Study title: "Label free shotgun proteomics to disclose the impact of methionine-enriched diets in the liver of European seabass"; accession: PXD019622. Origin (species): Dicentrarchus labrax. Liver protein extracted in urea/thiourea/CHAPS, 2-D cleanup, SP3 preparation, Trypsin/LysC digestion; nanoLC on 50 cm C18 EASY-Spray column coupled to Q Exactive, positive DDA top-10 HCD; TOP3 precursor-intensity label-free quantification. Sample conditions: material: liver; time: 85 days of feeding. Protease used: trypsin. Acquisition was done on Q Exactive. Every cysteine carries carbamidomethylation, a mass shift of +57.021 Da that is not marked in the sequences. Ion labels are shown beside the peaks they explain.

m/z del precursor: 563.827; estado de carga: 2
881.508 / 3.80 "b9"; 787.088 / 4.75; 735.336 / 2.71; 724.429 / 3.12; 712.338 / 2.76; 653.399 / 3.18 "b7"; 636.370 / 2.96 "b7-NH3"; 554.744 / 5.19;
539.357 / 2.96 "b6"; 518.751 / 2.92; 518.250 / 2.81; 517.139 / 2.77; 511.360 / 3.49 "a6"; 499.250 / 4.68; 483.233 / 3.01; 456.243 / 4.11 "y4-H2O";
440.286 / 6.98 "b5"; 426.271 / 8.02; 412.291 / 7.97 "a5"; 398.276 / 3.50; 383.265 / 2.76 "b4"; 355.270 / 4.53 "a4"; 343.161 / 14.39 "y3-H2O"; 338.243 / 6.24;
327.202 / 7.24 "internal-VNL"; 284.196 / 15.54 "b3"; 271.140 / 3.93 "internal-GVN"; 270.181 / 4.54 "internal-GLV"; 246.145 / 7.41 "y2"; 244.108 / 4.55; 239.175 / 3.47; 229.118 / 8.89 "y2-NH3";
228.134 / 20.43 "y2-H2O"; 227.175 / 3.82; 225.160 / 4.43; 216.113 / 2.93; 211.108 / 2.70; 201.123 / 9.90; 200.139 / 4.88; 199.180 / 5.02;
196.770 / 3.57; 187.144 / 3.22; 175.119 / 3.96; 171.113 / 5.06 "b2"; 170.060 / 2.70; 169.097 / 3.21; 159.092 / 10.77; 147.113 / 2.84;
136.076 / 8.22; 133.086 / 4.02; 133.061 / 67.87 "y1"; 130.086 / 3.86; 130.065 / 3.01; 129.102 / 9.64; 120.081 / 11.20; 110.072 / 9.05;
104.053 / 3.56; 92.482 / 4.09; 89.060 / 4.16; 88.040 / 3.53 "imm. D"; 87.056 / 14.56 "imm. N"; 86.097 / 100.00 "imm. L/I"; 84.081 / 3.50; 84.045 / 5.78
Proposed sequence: LGLVGVNLDLN [very strong, 99%]
Matched intensity: 62% | Cleavages seen: 8 of 10 | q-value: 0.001 | Measured neutral mass: 1125.639 Da